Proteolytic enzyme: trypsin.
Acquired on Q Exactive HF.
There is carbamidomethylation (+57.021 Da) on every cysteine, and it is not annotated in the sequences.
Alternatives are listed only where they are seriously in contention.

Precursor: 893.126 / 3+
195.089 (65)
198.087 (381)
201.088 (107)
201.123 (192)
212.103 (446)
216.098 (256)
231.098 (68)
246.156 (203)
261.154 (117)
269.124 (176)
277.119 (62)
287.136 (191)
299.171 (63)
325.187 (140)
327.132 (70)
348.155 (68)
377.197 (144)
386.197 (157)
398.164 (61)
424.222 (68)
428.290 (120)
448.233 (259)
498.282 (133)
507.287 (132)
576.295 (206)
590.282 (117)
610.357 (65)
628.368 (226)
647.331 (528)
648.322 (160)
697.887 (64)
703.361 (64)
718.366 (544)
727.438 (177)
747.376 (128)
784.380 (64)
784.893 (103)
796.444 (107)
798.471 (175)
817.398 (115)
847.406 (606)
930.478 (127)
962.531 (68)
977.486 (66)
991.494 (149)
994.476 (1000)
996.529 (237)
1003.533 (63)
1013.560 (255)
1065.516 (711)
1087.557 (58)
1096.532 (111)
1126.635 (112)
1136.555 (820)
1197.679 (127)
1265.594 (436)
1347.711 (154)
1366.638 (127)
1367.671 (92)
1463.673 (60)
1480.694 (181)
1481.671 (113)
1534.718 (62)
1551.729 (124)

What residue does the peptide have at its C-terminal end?
That is arginine (R).

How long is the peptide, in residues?
26 residues long.

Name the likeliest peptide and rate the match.
SIGEKIVANTLANTEAAFEAAQAMAR
Chance of being right: 0.99

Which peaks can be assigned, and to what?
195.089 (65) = unknown
198.087 (381) = int NT-H2O
201.088 (107) = int EA
201.123 (192) = b2
212.103 (446) = unknown
216.098 (256) = int NT
231.098 (68) = int TE
246.156 (203) = y2
261.154 (117) = unknown
269.124 (176) = int ANT-H2O
277.119 (62) = int FE
287.136 (191) = int ANT
299.171 (63) = int LAN
325.187 (140) = unknown
327.132 (70) = unknown
348.155 (68) = int AFE
377.197 (144) = y3
386.197 (157) = unknown
398.164 (61) = unknown
424.222 (68) = unknown
428.290 (120) = unknown
448.233 (259) = y4
498.282 (133) = b10-H2O^2
507.287 (132) = b10^2
576.295 (206) = y5
590.282 (117) = unknown
610.357 (65) = b6-H2O
628.368 (226) = b6
647.331 (528) = y6
648.322 (160) = unknown
697.887 (64) = b14-H2O^2
703.361 (64) = unknown
718.366 (544) = y7
727.438 (177) = b7
747.376 (128) = unknown
784.380 (64) = unknown
784.893 (103) = unknown
796.444 (107) = unknown
798.471 (175) = b8
817.398 (115) = unknown
847.406 (606) = y8
930.478 (127) = unknown
962.531 (68) = unknown
977.486 (66) = unknown
991.494 (149) = unknown
994.476 (1000) = y9
996.529 (237) = b10-NH3
1003.533 (63) = unknown
1013.560 (255) = b10
1065.516 (711) = y10
1087.557 (58) = unknown
1096.532 (111) = unknown
1126.635 (112) = b11
1136.555 (820) = y11
1197.679 (127) = b12
1265.594 (436) = y12
1347.711 (154) = unknown
1366.638 (127) = y13
1367.671 (92) = unknown
1463.673 (60) = y14-NH3
1480.694 (181) = y14
1481.671 (113) = unknown
1534.718 (62) = y15-NH3
1551.729 (124) = y15